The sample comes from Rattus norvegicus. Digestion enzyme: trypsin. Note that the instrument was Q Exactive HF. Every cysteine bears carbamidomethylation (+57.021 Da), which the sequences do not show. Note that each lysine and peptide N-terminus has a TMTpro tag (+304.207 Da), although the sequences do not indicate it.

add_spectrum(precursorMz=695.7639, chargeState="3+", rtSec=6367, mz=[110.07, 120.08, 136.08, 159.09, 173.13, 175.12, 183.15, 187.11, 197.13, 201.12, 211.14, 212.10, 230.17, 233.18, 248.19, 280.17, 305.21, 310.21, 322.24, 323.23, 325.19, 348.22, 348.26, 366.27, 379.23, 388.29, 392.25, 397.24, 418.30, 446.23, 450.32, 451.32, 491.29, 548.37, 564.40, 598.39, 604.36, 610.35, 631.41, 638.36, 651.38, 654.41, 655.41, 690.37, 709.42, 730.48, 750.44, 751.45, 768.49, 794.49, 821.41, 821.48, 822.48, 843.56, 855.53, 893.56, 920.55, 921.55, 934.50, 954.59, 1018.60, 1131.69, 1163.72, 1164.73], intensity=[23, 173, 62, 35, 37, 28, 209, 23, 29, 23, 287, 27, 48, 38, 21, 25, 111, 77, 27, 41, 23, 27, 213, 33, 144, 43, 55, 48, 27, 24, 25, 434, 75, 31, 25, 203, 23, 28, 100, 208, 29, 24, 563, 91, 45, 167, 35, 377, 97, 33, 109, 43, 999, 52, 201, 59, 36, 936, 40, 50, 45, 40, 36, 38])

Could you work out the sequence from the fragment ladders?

The precursor, m/z 695.7639 with charge state 3+, has neutral mass 2084.270 Da.

y fragments, read from the C-terminus, starting with one water and one proton (19.018):
y1 451.32: +432.30 = K(+304.21)
y2 598.39: +147.07 = F
y3 655.41: +57.02 = G
y4 768.49: +113.08 = L/I
y5 855.53: +87.04 = S
y6 954.59: +99.06 = V
y8 1164.73: +210.14 = a gap that fits L/I + P (order open)
From the final y ion to the whole peptide (MH+): 920.55 = residues not identified by this step

b series read N-terminus first; origin at a proton (1.007):
b1 491.29: +490.28 = W with the terminal +304.21
b2 638.36: +147.07 = F
b3 751.45: +113.09 = L/I
b4 822.48: +71.03 = A
b5 921.55: +99.07 = V
b6 1018.60: +97.05 = P
b7 1131.69: +113.09 = L/I

For the matched peptide, WFLAVPLVSLGFK, the calculated mass is 2084.268 Da. The steps do not tell L from I, so the letters chosen there are not shown by the ladders.

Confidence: firm, 99%
Ions assigned:
120.08 imm(F)
159.09 imm(W)
173.13 int(SL-CO)
183.15 int(PL-CO)
187.11 int(VS)
197.13 int(VP)
201.12 int(SL)
211.14 int(PL)
305.21 intact tag
310.21 int(VPL)
397.24 int(PLVS)
451.32 y1
491.29 b1
598.39 y2
638.36 b2
655.41 y3
751.45 b3
768.49 y4
794.49 a4
822.48 b4
855.53 y5
893.56 a5
921.55 b5
954.59 y6
1018.60 b6
1131.69 b7
1164.73 y8